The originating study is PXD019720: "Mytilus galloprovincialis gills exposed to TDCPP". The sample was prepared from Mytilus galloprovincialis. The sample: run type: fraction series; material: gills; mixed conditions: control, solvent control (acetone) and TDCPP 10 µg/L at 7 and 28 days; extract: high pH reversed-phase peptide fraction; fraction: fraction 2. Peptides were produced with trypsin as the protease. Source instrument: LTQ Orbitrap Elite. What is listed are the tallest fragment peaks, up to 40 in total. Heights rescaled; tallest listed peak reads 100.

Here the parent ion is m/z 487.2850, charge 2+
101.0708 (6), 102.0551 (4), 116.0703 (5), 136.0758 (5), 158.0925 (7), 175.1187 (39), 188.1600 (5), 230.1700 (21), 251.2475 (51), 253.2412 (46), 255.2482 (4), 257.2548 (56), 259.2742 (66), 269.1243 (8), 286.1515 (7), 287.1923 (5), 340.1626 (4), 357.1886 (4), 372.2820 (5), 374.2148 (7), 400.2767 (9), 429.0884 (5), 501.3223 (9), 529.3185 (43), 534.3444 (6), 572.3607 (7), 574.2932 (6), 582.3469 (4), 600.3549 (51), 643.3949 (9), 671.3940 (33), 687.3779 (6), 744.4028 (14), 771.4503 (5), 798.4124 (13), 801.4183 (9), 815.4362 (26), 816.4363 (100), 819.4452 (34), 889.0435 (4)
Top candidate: (tmt)-GLEAAQR (confidence 99%)
Modified residues: a TMT 6/10/11-plex tag on the N-terminus; Formula: C38[13C]4H73N12[15N]O13; Calculated mass: 972.5555 Da; Explained intensity: 38%; Cleavages seen: 6 of 6; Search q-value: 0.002; Residues whose order the peaks leave open: none
Assigned peaks:
101.0708 6 immonium Q
102.0551 4 immonium E
116.0703 5 n/a
136.0758 5 n/a
158.0925 7 y1-NH3
175.1187 39 y1
188.1600 5 n/a
230.1700 21 whole tag
251.2475 51 n/a
253.2412 46 n/a
255.2482 4 n/a
257.2548 56 n/a
259.2742 66 n/a
269.1243 8 n/a
286.1515 7 y2-NH3
287.1923 5 b1
340.1626 4 n/a
357.1886 4 y3-NH3
372.2820 5 a2
374.2148 7 y3
400.2767 9 b2
429.0884 5 n/a
501.3223 9 a3
529.3185 43 b3
534.3444 6 n/a
572.3607 7 a4
574.2932 6 y5
582.3469 4 b4-H2O
600.3549 51 b4
643.3949 9 a5
671.3940 33 b5
687.3779 6 y6
744.4028 14 n/a
771.4503 5 n/a
798.4124 13 n/a
801.4183 9 n/a
815.4362 26 n/a
816.4363 100 n/a
819.4452 34 n/a
889.0435 4 n/a